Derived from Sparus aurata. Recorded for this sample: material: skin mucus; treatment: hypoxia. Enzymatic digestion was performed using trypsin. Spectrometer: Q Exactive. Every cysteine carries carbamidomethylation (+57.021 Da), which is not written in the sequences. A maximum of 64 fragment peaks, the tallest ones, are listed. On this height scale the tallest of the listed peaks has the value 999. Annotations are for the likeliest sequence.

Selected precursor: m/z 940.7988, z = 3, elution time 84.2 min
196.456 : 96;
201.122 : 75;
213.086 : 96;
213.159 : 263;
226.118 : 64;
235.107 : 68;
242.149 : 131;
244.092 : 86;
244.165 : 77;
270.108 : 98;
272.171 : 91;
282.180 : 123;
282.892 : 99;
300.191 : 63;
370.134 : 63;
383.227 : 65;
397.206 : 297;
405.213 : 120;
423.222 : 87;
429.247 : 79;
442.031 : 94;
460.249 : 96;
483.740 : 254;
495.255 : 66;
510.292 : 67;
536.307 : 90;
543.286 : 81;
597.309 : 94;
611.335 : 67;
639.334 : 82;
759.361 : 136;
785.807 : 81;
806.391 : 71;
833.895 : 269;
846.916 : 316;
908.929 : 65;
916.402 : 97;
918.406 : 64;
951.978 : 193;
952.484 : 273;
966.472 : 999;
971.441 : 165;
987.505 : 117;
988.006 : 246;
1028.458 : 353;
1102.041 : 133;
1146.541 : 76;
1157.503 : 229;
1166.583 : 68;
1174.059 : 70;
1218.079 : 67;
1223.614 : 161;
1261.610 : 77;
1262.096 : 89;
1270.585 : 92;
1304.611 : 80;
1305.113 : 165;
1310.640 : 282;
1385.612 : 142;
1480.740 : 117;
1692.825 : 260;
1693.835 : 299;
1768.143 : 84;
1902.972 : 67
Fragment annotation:
966.47,y9
846.92,y17^2
1693.84,y17 13C
397.21,int DAPL
1310.64,y13
952.48,y19^2 13C
213.16,b2
1692.83,y17
483.74,y9^2
988.01,y20^2 13C
951.98,y19^2
1305.11,y28^2 13C
1223.61,y12
1102.04,y23^2
282.18,b3-18
1480.74,y15
987.51,y20^2
270.11,int PDG
460.25,y4
213.09,int PD
597.31,y5
272.17,y2
423.22,int PLPD
244.09,int GDA
1304.61,y28^2
201.12,int IS
1174.06,y25^2
1166.58,y11
1902.97,y19
918.41,b11
300.19,b3
Proposed sequence: VISSSGSGGDAPLPDGLSGSLPGSQHSTPR
Confidence in the match: 0.99
Mods: none
Elemental formula: C117H190N36O45
Calculated mass: 2819.3686 Da
Mass error: +2.1 ppm
Share of listed intensity explained: 62%
Cleavages seen: 15 of 29
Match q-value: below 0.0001
Taxon: Sparus aurata
Observed mass: 2819.375 Da
Order taken from the database: V1-I2, G6-S7, G8-D10, P12-L13, P14-D15, G16-L17, S20-L21, P22-Q25, S27-T28, P29-R30